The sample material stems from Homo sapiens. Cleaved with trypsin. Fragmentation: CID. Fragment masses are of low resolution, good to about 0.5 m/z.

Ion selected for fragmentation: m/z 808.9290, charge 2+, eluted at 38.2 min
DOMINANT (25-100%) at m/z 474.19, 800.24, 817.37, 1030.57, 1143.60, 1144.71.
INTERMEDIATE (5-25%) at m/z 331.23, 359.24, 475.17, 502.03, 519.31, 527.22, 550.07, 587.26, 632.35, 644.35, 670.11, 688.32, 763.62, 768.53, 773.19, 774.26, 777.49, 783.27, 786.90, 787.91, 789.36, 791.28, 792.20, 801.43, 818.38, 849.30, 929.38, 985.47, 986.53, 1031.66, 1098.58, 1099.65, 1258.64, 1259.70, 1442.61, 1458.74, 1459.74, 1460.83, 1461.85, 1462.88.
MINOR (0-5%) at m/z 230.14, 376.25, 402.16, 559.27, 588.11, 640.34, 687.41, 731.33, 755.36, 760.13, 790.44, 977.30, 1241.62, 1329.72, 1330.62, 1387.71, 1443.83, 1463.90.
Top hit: [+229.1629]-EDITEPAIC[+57.0215]ALR
Conf.: 99%
Lower-ranked matches: none
Molecular formula: C66[13C]4H118N17[15N]O23S
Theoretical neutral mass: 1615.8442 Da
Precursor error: -0.5 ppm
Bonds covered: 9 of 11
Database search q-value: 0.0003
Source protein: Catenin beta-1 (CTNNB1, P35222)
Taxon: Homo sapiens
Observed mass: 1615.843 Da
Annotated peaks: y4 (519.31) | y5 +I (632.35) | y8 +EPA (929.38) | y9 +T (1030.57) | y10 +I (1143.60) | y11 +D (1258.64) | b2 +[+229.1629]-ED (474.19) | b3 +I (587.26) | b4 +T (688.32) | b5 +E (817.37) | b7 +PA (985.47) | b8 +I (1098.58) | b10 +C[+57.0215]A (1329.72) | b11 +L (1442.61) | y11-NH3 (1241.62) | a1 (331.23) | a3 (559.27) | a5 (789.36) | y3 or b1 (359.24) | precursor-H2O(2+) (800.24) | b2 M+1 (475.17) | b3 M+1 (588.11) | b5 M+1 (818.38) | b7 M+1 (986.53) | y9 M+1 (1031.66) | b8 M+1 (1099.65) | y10 M+1 (1144.71) | y11 M+1 (1259.70) | b10 M+1 (1330.62)